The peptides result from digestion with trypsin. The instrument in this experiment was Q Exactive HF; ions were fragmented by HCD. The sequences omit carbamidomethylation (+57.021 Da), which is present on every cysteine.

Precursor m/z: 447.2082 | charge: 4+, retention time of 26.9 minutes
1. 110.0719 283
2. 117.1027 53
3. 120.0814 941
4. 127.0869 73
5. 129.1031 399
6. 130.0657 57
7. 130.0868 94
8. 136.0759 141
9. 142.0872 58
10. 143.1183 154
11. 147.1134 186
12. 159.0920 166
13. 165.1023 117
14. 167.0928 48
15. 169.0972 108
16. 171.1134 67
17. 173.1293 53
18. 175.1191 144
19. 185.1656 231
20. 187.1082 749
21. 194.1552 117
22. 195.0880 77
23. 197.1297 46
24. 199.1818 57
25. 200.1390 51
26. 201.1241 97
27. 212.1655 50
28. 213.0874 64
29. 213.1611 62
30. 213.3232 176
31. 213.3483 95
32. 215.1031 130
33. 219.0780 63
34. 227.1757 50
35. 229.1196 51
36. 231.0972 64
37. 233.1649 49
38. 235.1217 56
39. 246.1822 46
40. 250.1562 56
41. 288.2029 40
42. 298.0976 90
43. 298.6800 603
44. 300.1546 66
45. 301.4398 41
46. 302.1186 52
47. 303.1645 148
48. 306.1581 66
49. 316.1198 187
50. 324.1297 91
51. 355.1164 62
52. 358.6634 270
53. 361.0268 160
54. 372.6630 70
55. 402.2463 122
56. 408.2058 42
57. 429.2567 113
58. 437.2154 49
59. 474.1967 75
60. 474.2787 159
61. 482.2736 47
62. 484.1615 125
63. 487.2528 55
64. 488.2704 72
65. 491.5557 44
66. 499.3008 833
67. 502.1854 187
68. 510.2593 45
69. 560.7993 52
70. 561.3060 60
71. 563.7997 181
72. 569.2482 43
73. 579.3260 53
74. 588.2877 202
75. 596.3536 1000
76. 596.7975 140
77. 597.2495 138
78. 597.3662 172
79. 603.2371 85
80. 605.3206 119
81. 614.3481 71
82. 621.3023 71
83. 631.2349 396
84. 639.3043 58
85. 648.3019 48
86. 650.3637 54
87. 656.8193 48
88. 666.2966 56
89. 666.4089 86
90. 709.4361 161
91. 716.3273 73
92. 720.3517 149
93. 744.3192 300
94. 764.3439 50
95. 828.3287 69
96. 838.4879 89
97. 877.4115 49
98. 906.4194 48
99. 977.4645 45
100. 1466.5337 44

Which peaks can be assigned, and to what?
ion	m/z
y1	147.1134
y4	474.2787
y5	605.3206
y5++	303.1645
y6	720.3517
y7	906.4194
y8	977.4645
y10++	588.2877
y11++	656.8193
y12+++	491.5557
b2	215.1031
b4	474.1967
y1-H2O	129.1031
y1-NH3	130.0868
y11-NH3++	648.3019
a2	187.1082
imm. H	110.0719
imm. W	159.0920

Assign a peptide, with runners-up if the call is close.
DVVCHPTAWDMGNRK [99%]
Further peaks fit a co-eluting peptide: FCGHELPPNLR (3+, m/z 447.22): y1 175.1191, y2 288.2029, y3 402.2463, y4 499.3008, b4 502.1854, y5 596.3536, b5 631.2349, y6 709.4361, b6 744.3192